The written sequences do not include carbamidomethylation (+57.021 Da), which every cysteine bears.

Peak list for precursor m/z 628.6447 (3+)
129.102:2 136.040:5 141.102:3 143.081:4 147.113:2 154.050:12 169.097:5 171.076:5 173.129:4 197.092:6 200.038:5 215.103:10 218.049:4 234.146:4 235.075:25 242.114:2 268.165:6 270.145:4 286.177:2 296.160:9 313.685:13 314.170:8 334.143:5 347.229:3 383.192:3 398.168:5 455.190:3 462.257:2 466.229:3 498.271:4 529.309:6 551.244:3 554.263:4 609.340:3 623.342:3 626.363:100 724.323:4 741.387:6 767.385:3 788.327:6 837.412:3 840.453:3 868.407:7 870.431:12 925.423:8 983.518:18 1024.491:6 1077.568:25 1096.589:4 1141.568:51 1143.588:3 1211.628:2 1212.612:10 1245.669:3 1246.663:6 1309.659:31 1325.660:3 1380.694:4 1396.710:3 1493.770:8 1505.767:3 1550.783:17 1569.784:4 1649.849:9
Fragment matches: y1 147.113; y4 529.309; y5 626.363; y5++ 313.685; y6 741.387; y7 870.431; y8 983.518; y9 1096.589; y10 1211.628; y11 1325.660; y12 1396.710; y13 1493.770; y14 1550.783; y15 1649.849; b2 235.075; b3 334.143; b8 788.327; y1-H2O 129.102; y5-NH3 609.340; y14-NH3++ 767.385; b2-CH4SO 171.076; b3-CH4SO 270.145; b8-CH4SO 724.323; b9-CH4SO 837.412; int(PA-CO) 141.102; int(PA) 169.097; int(PAND) 398.168
Shortlist:
* SM(ox)VGPANDILEDPPREK: 99%
Calculated monoisotopic mass: 1882.9095 Da; Error: +1.5 ppm; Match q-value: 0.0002; Source protein: Protein lap4 isoform X1 (LOC113496801, A0A7E5VUW9); Location: 2115-2131; Observed mass: 1882.912 Da; Order taken from the database: S1-M2, P14-E16

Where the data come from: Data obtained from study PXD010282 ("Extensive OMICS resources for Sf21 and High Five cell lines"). The study covers Spodoptera frugiperda and Trichoplusia ni. The sample: strain: High Five; material: cells; extract: tryptic peptides, high pH reversed-phase prefractionated; method: MaxQuant Andromeda peak list, HCD FTMS. Enzyme used for proteolysis: trypsin. The software merged each recognised isotope cluster into one peak at charge 1.